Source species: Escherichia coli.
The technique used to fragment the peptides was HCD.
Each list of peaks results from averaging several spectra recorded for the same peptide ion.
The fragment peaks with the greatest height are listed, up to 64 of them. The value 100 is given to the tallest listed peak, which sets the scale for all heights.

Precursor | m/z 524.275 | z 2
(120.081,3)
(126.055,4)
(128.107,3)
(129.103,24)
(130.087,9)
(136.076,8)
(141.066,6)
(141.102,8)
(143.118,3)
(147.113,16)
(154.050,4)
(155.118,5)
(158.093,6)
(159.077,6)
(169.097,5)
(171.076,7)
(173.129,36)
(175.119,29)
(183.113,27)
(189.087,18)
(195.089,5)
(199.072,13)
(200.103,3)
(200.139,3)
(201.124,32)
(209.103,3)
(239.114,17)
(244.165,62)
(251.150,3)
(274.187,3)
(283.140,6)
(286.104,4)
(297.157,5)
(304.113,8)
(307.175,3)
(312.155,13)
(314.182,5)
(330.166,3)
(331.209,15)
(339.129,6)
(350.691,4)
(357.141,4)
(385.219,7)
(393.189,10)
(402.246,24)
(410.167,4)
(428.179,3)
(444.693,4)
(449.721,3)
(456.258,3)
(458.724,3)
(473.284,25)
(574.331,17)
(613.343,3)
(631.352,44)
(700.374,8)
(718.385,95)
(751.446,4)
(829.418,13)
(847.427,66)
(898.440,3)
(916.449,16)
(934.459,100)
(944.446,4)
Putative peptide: ISESGTAAGVR, firm, 99%
Modified residues: none | Formula: C42H74N14O17 | Cleavages seen: 10 of 10 | Species: Escherichia coli
Fragment ions:
int. GT-H2O 141.07
y(1)-NH3 158.09
int. GT 159.08
a(2) 173.13
y(1) 175.12
b(2)-H2O 183.11
int. AAG 200.10
b(2) 201.12
y(2) 274.19
int. SES-H2O 286.10
int. SES 304.11
y(7)-H2O²⁺ 307.18
b(3)-H2O 312.16
y(3)-NH3 314.18
b(3) 330.17
y(3) 331.21
y(8)-H2O²⁺ 350.69
y(4)-NH3 385.22
y(4) 402.25
y(5)-NH3 456.26
y(10)-H2O²⁺ 458.72
y(5) 473.28
y(6) 574.33
y(7)-H2O 613.34
y(7) 631.35
y(8)-H2O 700.37
y(8) 718.39
y(9)-H2O 829.42
y(9) 847.43
y(10)-H2O 916.45
y(10) 934.46